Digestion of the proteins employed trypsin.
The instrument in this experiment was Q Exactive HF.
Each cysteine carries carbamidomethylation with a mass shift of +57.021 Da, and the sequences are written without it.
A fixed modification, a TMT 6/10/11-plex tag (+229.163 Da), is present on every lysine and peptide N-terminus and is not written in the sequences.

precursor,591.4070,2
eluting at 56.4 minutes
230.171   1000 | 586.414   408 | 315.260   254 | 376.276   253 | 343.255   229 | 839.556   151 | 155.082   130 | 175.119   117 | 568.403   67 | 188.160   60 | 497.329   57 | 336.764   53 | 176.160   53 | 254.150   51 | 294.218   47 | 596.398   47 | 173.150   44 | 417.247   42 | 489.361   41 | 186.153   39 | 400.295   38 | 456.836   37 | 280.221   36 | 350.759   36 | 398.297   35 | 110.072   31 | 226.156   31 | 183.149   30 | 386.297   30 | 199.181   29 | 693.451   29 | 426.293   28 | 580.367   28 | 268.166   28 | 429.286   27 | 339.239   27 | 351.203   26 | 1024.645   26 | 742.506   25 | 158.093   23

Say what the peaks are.
y1 +K 376.276; y2 +I 489.361; y3 +P 586.414; y5 +GV 742.506; y6 +P 839.556; b1 +L 343.255; b3 +PG 497.329; b4 +V 596.398; b5 +P 693.451; y3-H2O 568.403; a1 315.260; int. PGV 254.150; int. PGVP 351.203; intact tag 230.171

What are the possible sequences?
{"LPGVPIK": "99%"}

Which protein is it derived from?
Polyribonucleotide nucleotidyltransferase 1, mitochondrial (Pnpt1, Q8K1R3), residues 563 to 569.

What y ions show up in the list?
y1, y2, y3, y5 and y6.

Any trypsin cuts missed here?
Zero.

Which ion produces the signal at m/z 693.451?
m/z 693.451: b5, the first 5 residues (LPGVP), charge 1+.